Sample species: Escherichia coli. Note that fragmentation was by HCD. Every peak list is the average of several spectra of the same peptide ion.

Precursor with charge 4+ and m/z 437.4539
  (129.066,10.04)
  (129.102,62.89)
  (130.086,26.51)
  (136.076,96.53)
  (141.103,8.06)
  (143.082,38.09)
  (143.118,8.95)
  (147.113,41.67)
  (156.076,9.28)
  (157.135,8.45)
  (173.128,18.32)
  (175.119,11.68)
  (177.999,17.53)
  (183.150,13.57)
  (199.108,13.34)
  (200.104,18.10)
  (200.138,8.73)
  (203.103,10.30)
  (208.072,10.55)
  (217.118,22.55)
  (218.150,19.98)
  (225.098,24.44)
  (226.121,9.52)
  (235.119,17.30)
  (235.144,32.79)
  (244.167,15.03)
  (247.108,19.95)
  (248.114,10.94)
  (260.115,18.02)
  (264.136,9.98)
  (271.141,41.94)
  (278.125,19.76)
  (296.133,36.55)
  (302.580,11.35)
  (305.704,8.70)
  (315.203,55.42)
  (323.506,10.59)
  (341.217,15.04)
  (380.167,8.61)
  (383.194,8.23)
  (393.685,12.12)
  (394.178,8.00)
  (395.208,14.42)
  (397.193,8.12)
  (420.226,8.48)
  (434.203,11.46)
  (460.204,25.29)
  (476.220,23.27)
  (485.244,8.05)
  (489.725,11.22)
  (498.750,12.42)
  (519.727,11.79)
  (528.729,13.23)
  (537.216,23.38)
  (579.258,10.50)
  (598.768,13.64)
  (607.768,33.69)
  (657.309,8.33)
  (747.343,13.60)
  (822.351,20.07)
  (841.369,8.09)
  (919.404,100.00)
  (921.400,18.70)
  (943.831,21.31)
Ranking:
1) AAQYVASHPGEVC(cys)PAK [99%]
Monoisotopic mass: 1745.7865 Da; Matched intensity: 61%; Bond coverage: 11 of 15; Protein's organism: Escherichia coli; Order not fixed by the main ion series: A6-S7, G10-V12
Fragment assignments:
147.113: y1
218.150: y2
315.203: y3
537.216: y4
822.351: y7
919.404: y8
460.204: y8 2+
528.729: y9 2+
607.768: y11 2+
657.309: y12 2+
143.082: b2
271.141: b3
434.203: b4
129.102: y1-H2O
130.086: y1-NH3
200.138: y2-H2O
519.727: y9-H2O 2+
598.768: y11-H2O 2+
200.104: int. AQ
225.098: int. SH
235.119: int. HP
278.125: int. ASH-H2O
296.133: int. ASH
383.194: int. PGEV
395.208: int. VASH
136.076: imm(Y)